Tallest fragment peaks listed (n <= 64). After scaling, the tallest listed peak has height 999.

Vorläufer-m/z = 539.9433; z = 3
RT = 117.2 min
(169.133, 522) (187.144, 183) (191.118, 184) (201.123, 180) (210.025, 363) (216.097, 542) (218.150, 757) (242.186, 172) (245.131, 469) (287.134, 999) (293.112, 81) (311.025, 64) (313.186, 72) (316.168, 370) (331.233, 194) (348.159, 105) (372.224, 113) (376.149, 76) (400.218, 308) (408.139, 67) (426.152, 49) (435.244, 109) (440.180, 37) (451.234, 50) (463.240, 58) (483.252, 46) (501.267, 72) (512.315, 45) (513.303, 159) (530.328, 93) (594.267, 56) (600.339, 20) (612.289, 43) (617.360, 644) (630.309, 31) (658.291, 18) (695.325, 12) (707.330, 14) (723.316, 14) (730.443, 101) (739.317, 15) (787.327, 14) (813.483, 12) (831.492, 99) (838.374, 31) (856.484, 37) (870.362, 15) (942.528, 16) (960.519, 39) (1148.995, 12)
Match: unassigned
Observed mass: 1616.808 Da

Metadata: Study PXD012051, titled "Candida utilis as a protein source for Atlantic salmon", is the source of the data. Sampled organism(s): Salmo salar. Conditions of this sample: material: blood plasma. Digest: trypsin. Analysis was carried out on Q Exactive.